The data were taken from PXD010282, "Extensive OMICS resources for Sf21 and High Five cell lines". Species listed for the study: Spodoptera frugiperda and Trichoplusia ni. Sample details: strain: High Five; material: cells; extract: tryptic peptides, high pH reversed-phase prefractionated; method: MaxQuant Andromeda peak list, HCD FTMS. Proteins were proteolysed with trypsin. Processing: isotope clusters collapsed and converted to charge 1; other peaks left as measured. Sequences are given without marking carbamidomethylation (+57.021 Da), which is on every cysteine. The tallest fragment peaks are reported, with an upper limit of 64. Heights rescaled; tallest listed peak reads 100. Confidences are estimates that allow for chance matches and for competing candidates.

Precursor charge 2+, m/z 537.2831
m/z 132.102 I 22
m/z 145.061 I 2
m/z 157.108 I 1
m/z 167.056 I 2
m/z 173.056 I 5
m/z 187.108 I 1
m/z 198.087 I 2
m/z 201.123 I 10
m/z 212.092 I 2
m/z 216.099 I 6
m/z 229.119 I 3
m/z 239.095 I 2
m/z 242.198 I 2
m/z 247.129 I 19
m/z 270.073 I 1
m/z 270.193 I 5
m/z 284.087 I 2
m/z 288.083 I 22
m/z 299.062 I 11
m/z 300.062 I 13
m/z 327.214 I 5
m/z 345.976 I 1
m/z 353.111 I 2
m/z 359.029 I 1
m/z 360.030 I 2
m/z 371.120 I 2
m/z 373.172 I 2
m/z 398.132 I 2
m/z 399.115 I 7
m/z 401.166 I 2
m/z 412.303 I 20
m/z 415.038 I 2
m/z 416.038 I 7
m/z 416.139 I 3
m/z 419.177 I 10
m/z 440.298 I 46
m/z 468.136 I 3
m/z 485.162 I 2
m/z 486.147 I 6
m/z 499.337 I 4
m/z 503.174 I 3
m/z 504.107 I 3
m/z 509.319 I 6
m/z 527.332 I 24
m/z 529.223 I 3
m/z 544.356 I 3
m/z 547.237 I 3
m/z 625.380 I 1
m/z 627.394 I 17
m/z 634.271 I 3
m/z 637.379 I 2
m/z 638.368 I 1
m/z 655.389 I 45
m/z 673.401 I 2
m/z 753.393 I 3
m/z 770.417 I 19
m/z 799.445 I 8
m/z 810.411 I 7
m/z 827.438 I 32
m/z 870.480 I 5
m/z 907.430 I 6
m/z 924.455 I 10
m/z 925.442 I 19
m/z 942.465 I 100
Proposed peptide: RIGISQN(+0.98)GDI [confident]
Chemical formula: C44H76N14O17 | Matched intensity: 83% | Cleavages seen: 8 of 9 | Measured neutral mass: 1072.552 Da | Order not fixed by the main ion series: R1-I2
Assigned peaks:
132.102 → y1
145.061 → int(N(+0.98)G-CO)
173.056 → int(N(+0.98)G)
198.087 → int(SQ-H2O)
201.123 → int(IS)
216.099 → int(SQ)
229.119 → y2-H2O
242.198 → a2
247.129 → y2
270.193 → b2
288.083 → int(N(+0.98)GD)
327.214 → b3
401.166 → y4-H2O
412.303 → a4
416.139 → int(QN(+0.98)GD)
419.177 → y4
440.298 → b4
499.337 → a5
509.319 → b5-H2O
527.332 → b5
529.223 → y5-H2O
547.237 → y5
627.394 → a6
634.271 → y6
637.379 → b6-H2O
638.368 → b6-NH3
655.389 → b6
753.393 → b7-NH3
770.417 → b7
799.445 → a8
810.411 → b8-NH3
827.438 → b8
924.455 → b9-H2O
925.442 → b9-NH3
942.465 → b9